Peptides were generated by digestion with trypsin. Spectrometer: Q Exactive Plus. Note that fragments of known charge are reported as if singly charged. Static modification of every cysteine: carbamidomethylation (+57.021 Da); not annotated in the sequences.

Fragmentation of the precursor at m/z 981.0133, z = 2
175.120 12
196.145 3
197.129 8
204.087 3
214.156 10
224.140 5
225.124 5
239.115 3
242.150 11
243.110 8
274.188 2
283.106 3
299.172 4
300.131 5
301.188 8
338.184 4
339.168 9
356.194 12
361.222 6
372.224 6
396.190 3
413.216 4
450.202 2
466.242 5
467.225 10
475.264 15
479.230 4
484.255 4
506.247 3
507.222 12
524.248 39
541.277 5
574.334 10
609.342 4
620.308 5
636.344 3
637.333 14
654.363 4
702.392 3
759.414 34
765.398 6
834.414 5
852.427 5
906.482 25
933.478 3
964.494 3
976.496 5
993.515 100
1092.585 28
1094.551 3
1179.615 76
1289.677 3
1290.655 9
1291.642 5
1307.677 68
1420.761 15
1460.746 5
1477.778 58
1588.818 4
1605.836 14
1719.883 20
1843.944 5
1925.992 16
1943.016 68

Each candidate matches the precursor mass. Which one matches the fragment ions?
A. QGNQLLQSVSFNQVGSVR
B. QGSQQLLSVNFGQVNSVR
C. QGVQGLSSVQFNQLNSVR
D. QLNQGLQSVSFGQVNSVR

Candidate D.

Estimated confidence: 0.99
Fragment matches:
y1	175.12
a2	214.16
b2-H2O	224.14
b2-NH3	225.12
b2	242.15
internal NQ	243.11
y2	274.19
internal QGL	299.17
internal NQG	300.13
b3-H2O	338.18
b3-NH3	339.17
b3	356.19
y3	361.22
internal LNQG	413.22
b4-H2O	466.24
b4-NH3	467.23
y4	475.26
b4	484.26
b5-NH3	524.25
b5	541.28
y5	574.33
b6-H2O	636.34
b6-NH3	637.33
b6	654.36
y6	702.39
y7	759.41
b7-NH3	765.40
b8-NH3	852.43
y8	906.48
y9-NH3	976.50
y9	993.52
y10	1092.59
y11	1179.62
y12-NH3	1290.66
y12	1307.68
y13	1420.76
y14-NH3	1460.75
y14	1477.78
y15-NH3	1588.82
y15	1605.84
y16	1719.88